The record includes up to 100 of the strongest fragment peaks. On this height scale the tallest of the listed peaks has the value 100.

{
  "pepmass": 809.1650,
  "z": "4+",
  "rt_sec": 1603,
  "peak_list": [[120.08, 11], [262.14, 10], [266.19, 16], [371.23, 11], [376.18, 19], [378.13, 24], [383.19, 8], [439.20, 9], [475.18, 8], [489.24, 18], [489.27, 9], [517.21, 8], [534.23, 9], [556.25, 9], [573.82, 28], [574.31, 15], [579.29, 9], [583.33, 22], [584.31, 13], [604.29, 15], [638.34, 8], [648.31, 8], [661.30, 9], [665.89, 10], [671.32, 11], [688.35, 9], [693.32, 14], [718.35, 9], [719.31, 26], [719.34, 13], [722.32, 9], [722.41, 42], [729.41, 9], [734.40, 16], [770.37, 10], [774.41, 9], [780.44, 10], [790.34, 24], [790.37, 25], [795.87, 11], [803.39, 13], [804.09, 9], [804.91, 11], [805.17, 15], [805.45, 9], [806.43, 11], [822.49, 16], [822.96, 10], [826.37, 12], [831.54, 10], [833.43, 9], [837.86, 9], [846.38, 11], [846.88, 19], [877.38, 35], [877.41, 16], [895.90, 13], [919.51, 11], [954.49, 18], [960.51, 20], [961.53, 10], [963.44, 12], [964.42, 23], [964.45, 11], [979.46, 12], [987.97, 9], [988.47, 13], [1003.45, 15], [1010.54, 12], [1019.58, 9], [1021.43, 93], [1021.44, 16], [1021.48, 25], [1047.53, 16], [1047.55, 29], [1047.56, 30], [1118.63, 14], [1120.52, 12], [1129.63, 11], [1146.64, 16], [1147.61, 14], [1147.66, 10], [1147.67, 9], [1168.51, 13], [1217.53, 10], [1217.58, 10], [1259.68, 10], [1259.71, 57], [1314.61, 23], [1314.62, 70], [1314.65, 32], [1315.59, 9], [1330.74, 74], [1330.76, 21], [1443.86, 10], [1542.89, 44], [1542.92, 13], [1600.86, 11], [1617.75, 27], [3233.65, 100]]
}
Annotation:
m/z 262.14: y2
m/z 376.18: y3
m/z 489.27: y4
m/z 604.29: y5
m/z 719.31: y6
m/z 790.37: y7
m/z 877.38: y8
m/z 439.20: y8++
m/z 964.42: y9
m/z 1021.44: y10
m/z 1120.52: y11
m/z 1217.58: y12
m/z 1314.62: y13
m/z 722.32: y14++
m/z 795.87: y15++
m/z 846.38: y16++
m/z 895.90: y17++
m/z 987.97: y19++
m/z 556.25: b5
m/z 693.32: b6
m/z 806.43: b7
m/z 919.51: b8
m/z 1047.56: b9
m/z 1146.64: b10
m/z 573.82: b10++
m/z 1259.71: b11
m/z 1330.74: b12
m/z 665.89: b12++
m/z 1443.86: b13
m/z 722.41: b13++
m/z 1542.89: b14
m/z 822.49: b15++
m/z 960.51: b17++
m/z 1003.45: y10-H2O
m/z 837.86: y16-NH3++
m/z 979.46: y19-NH3++
m/z 1129.63: b10-NH3
m/z 1118.63: a10
m/z 804.91: prec-NH3++++
m/z 3233.65: prec
m/z 378.13: internal TM[Oxidation]E
m/z 475.18: internal TM[Oxidation]EP
m/z 805.17: prec-NH3++++ isotope
m/z 846.88: y16++ isotope
m/z 988.47: y19++ isotope
m/z 1147.66: b10 isotope
Peptide: DVVQNHLLQVLALVTM[Oxidation]EPPVGSSADDLNDK
Probability correct: 99%
PTMs: oxidation on M16; Molecular formula: C139H229N37O49S; Calculated monoisotopic mass: 3232.6286 Da; Precursor error: +0.7 ppm; Intensity explained: 55%; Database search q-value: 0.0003; Measured neutral mass: 3232.631 Da; Order not fixed by the main ion series: D1-N5, D29-K30

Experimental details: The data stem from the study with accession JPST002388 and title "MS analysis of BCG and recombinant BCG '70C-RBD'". Experimental condition: organism: Mycobacterium bovis BCG; medium: Sauton medium; extract: SDS-PAGE gel band, in-gel trypsin digest. Protease used: trypsin. Instrument | TripleTOF 5600.